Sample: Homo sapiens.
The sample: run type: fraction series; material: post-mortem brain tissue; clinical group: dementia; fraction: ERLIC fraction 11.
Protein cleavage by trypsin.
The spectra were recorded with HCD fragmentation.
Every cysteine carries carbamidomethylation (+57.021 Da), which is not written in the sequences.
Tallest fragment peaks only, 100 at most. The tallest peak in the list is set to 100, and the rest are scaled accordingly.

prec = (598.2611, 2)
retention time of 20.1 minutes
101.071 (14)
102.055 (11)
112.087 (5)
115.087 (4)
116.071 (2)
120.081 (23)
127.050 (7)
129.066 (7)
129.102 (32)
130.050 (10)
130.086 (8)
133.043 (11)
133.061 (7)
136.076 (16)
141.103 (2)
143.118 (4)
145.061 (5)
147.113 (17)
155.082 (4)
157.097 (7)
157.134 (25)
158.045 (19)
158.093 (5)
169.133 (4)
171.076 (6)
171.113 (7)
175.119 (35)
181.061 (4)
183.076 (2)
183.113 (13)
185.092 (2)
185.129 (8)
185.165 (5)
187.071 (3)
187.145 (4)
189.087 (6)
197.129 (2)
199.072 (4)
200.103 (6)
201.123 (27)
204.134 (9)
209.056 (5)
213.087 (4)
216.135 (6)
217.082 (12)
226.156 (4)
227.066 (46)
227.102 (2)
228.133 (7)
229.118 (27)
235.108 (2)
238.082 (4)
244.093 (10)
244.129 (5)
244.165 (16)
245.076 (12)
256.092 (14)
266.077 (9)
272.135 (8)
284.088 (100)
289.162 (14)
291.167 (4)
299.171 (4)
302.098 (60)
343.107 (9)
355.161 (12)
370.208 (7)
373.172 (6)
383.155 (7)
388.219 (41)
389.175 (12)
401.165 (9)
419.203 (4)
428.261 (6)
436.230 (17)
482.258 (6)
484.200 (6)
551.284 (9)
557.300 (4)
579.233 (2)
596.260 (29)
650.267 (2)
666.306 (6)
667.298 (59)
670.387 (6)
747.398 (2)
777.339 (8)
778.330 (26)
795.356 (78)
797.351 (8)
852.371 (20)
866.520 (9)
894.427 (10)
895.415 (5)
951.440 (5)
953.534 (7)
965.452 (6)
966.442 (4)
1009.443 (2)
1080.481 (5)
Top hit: [+42.0106]-DSGVQACFNR 99%
PTMs: acetylation on the N-terminus; Formula: C48H74N16O18S; Share of listed intensity explained: 57%; From protein: Guanine nucleotide-binding protein G(i) subunit alpha-1 (GNAI1, P63096); Residues whose order the peaks leave open: none
Fragment matches: 101.071 -> immonium Q | 112.087 -> immonium R-NH3 | 120.081 -> immonium F | 127.050 -> int(SG-H2O) | 129.102 -> int(GV-CO) | 130.050 -> a1 | 133.043 -> immonium C(cam) | 145.061 -> int(SG) | 157.097 -> int(GV) | 158.045 -> b1 | 158.093 -> y1-NH3 | 175.119 -> y1 | 200.103 -> int(QA) | 217.082 -> a2 | 227.066 -> b2-H2O | 228.133 -> int(VQ) | 244.129 -> int(SGV) | 245.076 -> b2 | 272.135 -> y2-NH3 | 284.088 -> b3-H2O | 289.162 -> y2 | 299.171 -> int(VQA) | 302.098 -> b3 | 373.172 -> a4 | 383.155 -> b4-H2O | 401.165 -> b4 | 419.203 -> y3-NH3 | 436.230 -> y3 | 579.233 -> y4-NH3 | 596.260 -> y4 | 650.267 -> y5-NH3 | 667.298 -> y5 | 778.330 -> y6-NH3 | 795.356 -> y6 | 894.427 -> y7 | 951.440 -> y8